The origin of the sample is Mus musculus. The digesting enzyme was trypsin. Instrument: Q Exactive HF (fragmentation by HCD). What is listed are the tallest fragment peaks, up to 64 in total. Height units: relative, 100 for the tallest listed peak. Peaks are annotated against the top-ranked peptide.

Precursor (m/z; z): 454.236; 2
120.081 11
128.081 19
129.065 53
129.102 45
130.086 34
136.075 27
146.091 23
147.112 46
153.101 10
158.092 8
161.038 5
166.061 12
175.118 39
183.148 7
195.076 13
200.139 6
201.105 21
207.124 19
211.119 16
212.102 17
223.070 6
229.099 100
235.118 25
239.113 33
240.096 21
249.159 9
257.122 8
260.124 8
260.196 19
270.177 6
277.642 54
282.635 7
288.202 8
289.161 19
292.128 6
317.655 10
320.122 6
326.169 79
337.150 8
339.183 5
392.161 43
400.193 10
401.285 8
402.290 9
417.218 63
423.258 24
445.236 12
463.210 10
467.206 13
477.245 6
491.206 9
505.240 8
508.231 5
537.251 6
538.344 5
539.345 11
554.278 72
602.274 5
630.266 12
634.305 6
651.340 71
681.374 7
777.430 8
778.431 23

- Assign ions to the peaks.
  y1 +K (147.112), y2 +L (260.196), y3 +Y (423.258), b2 +QQ (257.122), y1-H2O (129.102), y1-NH3 (130.086), b2-H2O (239.113), b2-NH3 (240.096), b3-NH3 (337.150), b4-H2O (467.206), b5-H2O (630.266), precursor-H2O^2+ (445.236), Y immonium (136.075)

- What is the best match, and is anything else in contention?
  QQPMYLK (highly likely)

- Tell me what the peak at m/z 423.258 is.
  At m/z 423.258: y3, corresponding to the last 3 residues (YLK), charge 1+.

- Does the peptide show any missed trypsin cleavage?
  None were missed.

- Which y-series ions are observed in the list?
  y1, y2 and y3.